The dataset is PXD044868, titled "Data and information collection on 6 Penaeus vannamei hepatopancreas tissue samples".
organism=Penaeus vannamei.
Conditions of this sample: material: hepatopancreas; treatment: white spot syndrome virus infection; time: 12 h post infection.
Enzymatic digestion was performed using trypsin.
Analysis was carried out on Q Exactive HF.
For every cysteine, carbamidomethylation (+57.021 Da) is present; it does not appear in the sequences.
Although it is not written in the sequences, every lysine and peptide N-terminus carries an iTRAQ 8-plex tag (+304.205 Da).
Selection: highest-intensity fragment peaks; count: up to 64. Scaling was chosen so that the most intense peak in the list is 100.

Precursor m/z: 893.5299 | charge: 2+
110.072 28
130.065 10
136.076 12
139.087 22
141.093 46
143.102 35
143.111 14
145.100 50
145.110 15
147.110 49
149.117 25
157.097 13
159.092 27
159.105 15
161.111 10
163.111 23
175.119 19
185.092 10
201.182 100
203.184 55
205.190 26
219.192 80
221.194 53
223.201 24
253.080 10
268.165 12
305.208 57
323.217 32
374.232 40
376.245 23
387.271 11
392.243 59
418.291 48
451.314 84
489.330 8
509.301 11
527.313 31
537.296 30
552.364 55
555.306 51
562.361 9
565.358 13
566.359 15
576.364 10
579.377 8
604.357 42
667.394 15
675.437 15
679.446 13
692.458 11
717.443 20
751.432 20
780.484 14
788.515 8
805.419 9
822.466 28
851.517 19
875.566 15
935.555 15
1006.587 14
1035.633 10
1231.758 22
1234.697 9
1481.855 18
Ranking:
1. SYPVAIALDTK (prob. 99%)
PTMs: only the fixed ones
Error: -2.5 ppm
Share of listed intensity explained: 29%
Termini: one end was not made by the enzyme
Order taken from the database: P3-V4
Marked peaks: imm Y 136.076, internal-PVA 268.165, b(1) 392.243, y(1) 451.314, a(2) 527.313, b(2)-H2O 537.296, y(2) 552.364, b(2) 555.306, y(3) 667.394, b(4) 751.432, y(4) 780.484, b(5) 822.466, y(5) 851.517, b(6) 935.555, b(7) 1006.587, y(7) 1035.633, y(9) 1231.758, b(9) 1234.697